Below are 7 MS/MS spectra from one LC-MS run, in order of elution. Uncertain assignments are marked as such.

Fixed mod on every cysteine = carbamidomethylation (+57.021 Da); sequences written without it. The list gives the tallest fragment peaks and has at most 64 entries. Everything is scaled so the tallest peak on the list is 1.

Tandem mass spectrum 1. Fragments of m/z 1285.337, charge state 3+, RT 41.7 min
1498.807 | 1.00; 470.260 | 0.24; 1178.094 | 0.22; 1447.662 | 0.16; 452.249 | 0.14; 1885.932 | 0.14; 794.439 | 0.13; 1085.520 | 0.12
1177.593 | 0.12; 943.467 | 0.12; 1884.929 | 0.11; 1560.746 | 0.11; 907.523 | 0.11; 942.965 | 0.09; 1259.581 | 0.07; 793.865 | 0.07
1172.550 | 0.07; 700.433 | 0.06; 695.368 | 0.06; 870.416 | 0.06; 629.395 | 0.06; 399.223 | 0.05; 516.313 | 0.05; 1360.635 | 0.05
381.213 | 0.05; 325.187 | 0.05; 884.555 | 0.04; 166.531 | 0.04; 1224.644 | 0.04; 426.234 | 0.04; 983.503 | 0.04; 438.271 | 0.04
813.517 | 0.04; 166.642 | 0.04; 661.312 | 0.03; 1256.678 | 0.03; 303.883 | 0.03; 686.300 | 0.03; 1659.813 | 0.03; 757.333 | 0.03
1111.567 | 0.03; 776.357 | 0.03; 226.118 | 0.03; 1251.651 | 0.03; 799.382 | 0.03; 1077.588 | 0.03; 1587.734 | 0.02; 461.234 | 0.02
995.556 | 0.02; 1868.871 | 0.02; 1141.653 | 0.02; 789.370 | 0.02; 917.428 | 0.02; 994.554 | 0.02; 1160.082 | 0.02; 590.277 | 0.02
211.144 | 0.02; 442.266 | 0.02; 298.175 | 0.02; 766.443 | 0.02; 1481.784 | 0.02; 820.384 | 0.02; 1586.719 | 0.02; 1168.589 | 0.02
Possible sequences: unidentified

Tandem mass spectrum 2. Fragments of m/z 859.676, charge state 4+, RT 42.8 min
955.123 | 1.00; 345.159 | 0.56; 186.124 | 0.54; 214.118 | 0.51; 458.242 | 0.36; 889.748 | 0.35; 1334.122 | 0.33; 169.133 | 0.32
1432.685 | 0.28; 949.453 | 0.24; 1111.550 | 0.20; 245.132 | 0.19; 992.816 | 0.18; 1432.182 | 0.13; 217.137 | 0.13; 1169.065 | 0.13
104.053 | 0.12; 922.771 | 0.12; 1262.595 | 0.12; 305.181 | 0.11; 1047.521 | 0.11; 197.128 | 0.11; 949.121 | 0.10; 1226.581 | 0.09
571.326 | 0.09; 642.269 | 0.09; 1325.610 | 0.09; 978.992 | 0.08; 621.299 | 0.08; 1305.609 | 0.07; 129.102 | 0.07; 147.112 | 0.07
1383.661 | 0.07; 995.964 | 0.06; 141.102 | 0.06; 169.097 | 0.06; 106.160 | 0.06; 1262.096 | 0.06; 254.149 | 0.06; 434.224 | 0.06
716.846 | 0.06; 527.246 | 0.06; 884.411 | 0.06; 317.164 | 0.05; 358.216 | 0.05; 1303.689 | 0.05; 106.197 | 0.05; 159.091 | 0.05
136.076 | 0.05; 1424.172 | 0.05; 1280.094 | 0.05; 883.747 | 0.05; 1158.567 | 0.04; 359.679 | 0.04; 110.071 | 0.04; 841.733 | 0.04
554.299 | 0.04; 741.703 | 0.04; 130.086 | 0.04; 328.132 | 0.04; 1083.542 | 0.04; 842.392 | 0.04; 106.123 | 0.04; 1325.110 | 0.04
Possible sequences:
1) NVMLLPVGSADDGAHSQNEKLNRYNYIEGTK via the M+2 peak [0.99]
Peak identities: 147.112 -> y1; 305.181 -> y3; 434.224 -> y4; 978.992 -> y16 2+; 1047.521 -> y17 2+; 1111.550 -> y19 2+; 1169.065 -> y20 2+; 1226.581 -> y21 2+; 1262.096 -> y22 2+; 841.733 -> y22 3+; 1305.609 -> y23 2+; 1334.122 -> y24 2+; 889.748 -> y24 3+; 1383.661 -> y25 2+; 922.771 -> y25 3+; 1432.182 -> y26 2+; 955.123 -> y26 3+; 992.816 -> y27 3+; 214.118 -> b2; 345.159 -> b3; 458.242 -> b4; 571.326 -> b5; 129.102 -> y1-H2O; 130.086 -> y1-NH3; 1325.110 -> y24-H2O 2+; 1325.610 -> y24-NH3 2+; 328.132 -> b3-NH3; 554.299 -> b5-NH3; 186.124 -> a2; 317.164 -> a3; 169.133 -> int(PV-CO); 197.128 -> int(PV); 217.137 -> int(ML-CO); 245.132 -> int(ML); 254.149 -> int(PVG); 358.216 -> int(MLL); 527.246 -> int(PVGSAD); 104.053 -> Imm-M; 110.071 -> Imm-H; 136.076 -> Imm-Y; 1262.595 -> y22 2+ isotope; 1432.685 -> y26 2+ isotope

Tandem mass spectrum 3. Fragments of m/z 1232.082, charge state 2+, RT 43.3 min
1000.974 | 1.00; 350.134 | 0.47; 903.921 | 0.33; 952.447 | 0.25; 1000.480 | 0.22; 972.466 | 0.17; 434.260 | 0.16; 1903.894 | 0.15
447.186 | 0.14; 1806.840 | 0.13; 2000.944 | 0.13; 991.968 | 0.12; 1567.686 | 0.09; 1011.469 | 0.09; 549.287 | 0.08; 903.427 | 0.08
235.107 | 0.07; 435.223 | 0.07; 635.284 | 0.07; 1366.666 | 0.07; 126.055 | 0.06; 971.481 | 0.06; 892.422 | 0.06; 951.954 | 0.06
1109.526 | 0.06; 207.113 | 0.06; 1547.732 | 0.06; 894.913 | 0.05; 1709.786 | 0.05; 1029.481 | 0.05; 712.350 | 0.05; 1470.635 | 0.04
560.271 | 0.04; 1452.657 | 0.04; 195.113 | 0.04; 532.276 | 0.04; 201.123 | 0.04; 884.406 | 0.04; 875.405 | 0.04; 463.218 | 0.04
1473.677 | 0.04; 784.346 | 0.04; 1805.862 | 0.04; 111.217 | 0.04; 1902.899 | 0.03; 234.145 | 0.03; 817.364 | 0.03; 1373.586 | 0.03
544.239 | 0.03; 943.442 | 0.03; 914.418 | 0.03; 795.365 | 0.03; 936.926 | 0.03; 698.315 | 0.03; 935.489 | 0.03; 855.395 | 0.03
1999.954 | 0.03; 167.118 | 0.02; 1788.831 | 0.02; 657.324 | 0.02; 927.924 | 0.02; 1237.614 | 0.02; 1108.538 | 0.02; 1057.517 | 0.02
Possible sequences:
1) SFDIPPPPMDEKHPYYN[Deamidated]SISK [0.99]
Peak identities: 234.145 -> y2; 434.260 -> y4; 549.287 -> y5; 712.350 -> y6; 972.466 -> y8; 1109.526 -> y9; 1237.614 -> y10; 1366.666 -> y11; 1709.786 -> y14; 855.395 -> y14 2+; 1806.840 -> y15; 903.921 -> y15 2+; 1903.894 -> y16; 952.447 -> y16 2+; 2000.944 -> y17; 1000.974 -> y17 2+; 1057.517 -> y18 2+; 235.107 -> b2; 350.134 -> b3; 463.218 -> b4; 560.271 -> b5; 657.324 -> b6; 1788.831 -> y15-H2O; 894.913 -> y15-H2O 2+; 943.442 -> y16-H2O 2+; 991.968 -> y17-H2O 2+; 1473.677 -> b13-H2O; 207.113 -> a2; 435.223 -> a4; 532.276 -> a5; 167.118 -> int(PP-CO); 195.113 -> int(PP); 201.123 -> int(SI); 635.284 -> int(PPPPMD); 698.315 -> int(PPMDEK)

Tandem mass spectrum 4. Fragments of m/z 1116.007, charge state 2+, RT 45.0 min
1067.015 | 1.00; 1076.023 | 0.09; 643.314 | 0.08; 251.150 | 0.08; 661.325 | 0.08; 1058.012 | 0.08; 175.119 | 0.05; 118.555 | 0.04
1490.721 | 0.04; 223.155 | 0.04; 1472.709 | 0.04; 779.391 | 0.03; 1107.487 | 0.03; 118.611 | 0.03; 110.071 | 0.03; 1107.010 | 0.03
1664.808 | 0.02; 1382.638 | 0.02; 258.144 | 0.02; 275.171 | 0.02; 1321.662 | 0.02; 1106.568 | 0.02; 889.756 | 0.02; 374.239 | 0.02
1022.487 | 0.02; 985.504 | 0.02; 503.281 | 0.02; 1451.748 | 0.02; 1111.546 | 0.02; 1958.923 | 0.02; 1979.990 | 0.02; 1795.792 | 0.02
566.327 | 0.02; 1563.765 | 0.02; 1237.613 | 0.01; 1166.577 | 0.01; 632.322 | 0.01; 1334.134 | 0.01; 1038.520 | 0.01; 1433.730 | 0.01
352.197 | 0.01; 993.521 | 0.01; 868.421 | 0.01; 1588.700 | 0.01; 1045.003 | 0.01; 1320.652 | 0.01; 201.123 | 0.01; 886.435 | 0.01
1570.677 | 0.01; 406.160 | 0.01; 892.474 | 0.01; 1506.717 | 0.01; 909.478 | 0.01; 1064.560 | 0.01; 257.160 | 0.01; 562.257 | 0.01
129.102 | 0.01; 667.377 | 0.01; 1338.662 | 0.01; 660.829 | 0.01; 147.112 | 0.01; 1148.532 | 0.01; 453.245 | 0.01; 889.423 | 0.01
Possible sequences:
1) RGTGGVDTAAVGS[Phospho]VFDVSNADR [0.90]
Peak identities: 175.119 -> y1; 562.257 -> y5; 661.325 -> y6; 1022.487 -> y9; 1588.700 -> y15; 643.314 -> b7; 886.435 -> b10; 985.504 -> b11; 1570.677 -> b16; 1148.532 -> y11-H3PO4; 1490.721 -> y15-H3PO4; 868.421 -> b10-H2O; 1111.546 -> b13-H3PO4; 1472.709 -> b16-H3PO4; 1958.923 -> b21-H3PO4; 1067.015 -> p-H3PO4 2+; 1107.010 -> p-H2O 2+; 1107.487 -> p-NH3 2+

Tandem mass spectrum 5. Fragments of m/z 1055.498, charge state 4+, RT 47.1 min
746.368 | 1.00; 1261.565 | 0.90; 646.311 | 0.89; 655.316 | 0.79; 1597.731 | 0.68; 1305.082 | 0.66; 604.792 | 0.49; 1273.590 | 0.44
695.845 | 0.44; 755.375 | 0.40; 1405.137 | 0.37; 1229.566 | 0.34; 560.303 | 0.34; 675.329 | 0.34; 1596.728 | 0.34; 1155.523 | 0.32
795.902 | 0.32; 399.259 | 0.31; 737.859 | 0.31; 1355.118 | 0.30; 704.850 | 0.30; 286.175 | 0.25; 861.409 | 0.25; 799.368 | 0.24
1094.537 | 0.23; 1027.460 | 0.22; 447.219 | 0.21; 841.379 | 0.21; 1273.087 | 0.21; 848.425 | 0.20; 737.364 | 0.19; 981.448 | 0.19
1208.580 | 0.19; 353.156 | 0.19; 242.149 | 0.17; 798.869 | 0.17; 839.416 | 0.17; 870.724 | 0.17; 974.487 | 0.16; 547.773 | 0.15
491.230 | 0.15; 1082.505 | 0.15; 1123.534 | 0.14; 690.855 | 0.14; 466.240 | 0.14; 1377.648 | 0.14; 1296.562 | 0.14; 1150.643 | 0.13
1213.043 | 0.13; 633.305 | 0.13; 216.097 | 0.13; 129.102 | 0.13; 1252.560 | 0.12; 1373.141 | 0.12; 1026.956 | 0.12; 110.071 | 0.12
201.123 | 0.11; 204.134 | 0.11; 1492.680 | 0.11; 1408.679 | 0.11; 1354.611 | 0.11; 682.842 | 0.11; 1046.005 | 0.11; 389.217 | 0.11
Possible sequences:
1) TNHIGHTGYLNTVTVSPDGSLCASGGKDGQAM[Oxidation]LWDLNEGK via the M+2 peak [0.99]
Peak identities: 204.134 -> y2; 447.219 -> y4; 560.303 -> y5; 675.329 -> y6; 861.409 -> y7; 974.487 -> y8; 1377.648 -> y12; 1492.680 -> y13; 1026.956 -> y19 2+; 1155.523 -> y22 2+; 1213.043 -> y23 2+; 1261.565 -> y24 2+; 841.379 -> y24 3+; 1305.082 -> y25 2+; 1354.611 -> y26 2+; 1405.137 -> y27 2+; 216.097 -> b2; 353.156 -> b3; 466.240 -> b4; 981.448 -> b9; 491.230 -> b9 2+; 1094.537 -> b10; 547.773 -> b10 2+; 1208.580 -> b11; 604.792 -> b11 2+; 655.316 -> b12 2+; 704.850 -> b13 2+; 755.375 -> b14 2+; 848.425 -> b16 2+; 129.102 -> y1-H2O; 1229.566 -> y24-CH4SO 2+; 1252.560 -> y24-H2O 2+; 1273.087 -> y25-CH4SO 2+; 1296.562 -> y25-NH3 2+; 1373.141 -> y27-CH4SO 2+; 646.311 -> b12-H2O 2+; 695.845 -> b13-H2O 2+; 746.368 -> b14-H2O 2+; 795.902 -> b15-H2O 2+; 839.416 -> b16-H2O 2+; 201.123 -> int(TV); 110.071 -> Imm-H; 1027.460 -> y19 2+ isotope; 1273.590 -> y25-CH4SO 2+ isotope; 1355.118 -> y26 2+ isotope

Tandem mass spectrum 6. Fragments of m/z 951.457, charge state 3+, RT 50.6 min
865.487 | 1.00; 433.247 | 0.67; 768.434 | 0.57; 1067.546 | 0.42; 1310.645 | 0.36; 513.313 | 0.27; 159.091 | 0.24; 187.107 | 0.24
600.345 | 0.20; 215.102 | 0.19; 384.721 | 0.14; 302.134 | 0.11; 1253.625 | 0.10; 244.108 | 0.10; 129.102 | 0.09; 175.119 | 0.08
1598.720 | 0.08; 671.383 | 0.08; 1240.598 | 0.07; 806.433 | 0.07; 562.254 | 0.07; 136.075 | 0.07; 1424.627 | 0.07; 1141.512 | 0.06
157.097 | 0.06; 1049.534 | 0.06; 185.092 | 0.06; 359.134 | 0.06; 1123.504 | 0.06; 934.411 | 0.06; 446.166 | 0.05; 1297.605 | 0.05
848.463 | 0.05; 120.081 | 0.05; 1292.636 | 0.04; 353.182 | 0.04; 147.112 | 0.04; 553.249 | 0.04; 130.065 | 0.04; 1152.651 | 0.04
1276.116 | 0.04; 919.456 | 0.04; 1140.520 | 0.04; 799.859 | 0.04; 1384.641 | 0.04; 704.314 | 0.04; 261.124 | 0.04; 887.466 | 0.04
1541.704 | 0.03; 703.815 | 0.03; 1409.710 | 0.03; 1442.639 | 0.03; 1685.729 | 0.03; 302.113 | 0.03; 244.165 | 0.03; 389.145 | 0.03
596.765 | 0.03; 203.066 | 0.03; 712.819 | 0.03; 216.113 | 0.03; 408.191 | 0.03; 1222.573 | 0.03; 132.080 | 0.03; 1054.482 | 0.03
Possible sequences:
1) DVSPYFKN[Deamidated]STGGTSVGWDSPPASPLQR via the M+1 peak [0.90]
Peak identities: 175.119 -> y1; 513.313 -> y4; 600.345 -> y5; 671.383 -> y6; 768.434 -> y7; 384.721 -> y7 2+; 865.487 -> y8; 433.247 -> y8 2+; 1067.546 -> y10; 1253.625 -> y11; 1310.645 -> y12; 1409.710 -> y13; 215.102 -> b2; 302.134 -> b3; 562.254 -> b5; 1140.520 -> b10; 1442.639 -> b14; 1541.704 -> b15; 1598.720 -> b16; 848.463 -> y8-NH3; 1049.534 -> y10-H2O; 1292.636 -> y12-H2O; 1424.627 -> b14-H2O; 712.819 -> b14-H2O 2+; 187.107 -> a2; 129.102 -> int(VG-CO); 157.097 -> int(VG); 185.092 -> int(SP); 203.066 -> int(N[Deamidated]S); 216.113 -> int(GW-CO); 244.108 -> int(GW); 261.124 -> int(PY); 302.113 -> int(WD); 353.182 -> int(SPPA); 359.134 -> int(GWD); 389.145 -> int(WDS); 408.191 -> int(PYF); 446.166 -> int(GWDS); 120.081 -> Imm-F; 136.075 -> Imm-Y; 159.091 -> Imm-W

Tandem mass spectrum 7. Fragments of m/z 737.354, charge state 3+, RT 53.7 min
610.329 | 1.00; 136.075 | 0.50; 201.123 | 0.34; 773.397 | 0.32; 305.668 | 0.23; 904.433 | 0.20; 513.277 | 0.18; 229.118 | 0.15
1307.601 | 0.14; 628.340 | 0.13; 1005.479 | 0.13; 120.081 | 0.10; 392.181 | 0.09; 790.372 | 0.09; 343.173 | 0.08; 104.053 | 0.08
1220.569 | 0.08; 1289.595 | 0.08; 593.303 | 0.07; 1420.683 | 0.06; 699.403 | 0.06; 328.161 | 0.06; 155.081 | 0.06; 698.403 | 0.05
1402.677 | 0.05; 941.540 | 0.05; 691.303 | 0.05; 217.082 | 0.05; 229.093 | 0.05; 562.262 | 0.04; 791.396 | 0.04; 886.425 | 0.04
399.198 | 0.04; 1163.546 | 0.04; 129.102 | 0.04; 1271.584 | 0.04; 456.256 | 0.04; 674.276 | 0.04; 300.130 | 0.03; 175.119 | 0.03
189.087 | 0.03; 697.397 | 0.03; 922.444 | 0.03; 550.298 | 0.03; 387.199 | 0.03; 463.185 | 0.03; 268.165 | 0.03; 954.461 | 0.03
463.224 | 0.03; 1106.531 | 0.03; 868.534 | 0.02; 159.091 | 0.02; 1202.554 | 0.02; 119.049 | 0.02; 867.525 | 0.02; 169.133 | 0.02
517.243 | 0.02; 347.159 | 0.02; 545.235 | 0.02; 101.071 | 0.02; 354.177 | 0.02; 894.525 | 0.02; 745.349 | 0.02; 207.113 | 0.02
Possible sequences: no reliable match

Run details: Sample source (organism): Homo sapiens. Digestion protease: trypsin. Instrument = Q Exactive; fragmentation = HCD.